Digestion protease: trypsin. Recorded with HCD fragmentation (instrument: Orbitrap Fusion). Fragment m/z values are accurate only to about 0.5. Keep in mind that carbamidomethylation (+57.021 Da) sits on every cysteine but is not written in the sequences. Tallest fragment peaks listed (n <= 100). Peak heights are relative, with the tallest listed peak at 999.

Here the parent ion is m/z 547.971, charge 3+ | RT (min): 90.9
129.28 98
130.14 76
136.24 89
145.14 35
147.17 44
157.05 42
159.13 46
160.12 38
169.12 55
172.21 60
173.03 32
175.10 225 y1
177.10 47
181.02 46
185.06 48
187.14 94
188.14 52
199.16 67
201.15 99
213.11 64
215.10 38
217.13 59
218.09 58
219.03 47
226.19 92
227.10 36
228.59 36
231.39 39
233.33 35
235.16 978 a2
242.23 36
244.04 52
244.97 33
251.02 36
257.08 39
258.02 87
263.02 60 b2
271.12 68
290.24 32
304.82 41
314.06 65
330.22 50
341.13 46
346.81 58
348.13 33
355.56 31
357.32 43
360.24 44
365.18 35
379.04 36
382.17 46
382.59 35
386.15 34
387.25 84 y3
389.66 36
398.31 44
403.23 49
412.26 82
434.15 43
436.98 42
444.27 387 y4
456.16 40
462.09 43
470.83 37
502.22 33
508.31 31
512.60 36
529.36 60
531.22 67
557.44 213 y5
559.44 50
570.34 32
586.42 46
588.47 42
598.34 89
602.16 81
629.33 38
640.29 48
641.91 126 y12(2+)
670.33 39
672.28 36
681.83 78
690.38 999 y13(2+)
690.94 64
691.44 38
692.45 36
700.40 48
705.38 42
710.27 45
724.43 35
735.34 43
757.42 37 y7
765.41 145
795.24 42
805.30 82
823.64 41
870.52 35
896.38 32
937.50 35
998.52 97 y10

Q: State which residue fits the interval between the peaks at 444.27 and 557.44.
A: With a residue mass of 113.08, leucine or isoleucine (L/I) matches the gap of 113.17.

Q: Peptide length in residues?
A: Length: 15 residues.

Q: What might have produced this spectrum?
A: DFPQRPGSSLLGLVR 99%

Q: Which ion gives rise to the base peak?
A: The signal at m/z 690.38 is annotated y13(2+): the last 13 residues (PQRPGSSLLGLVR), charge 2+.

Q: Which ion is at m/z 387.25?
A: m/z 387.25 corresponds to y3, i.e. the last 3 residues (LVR), charge 1+.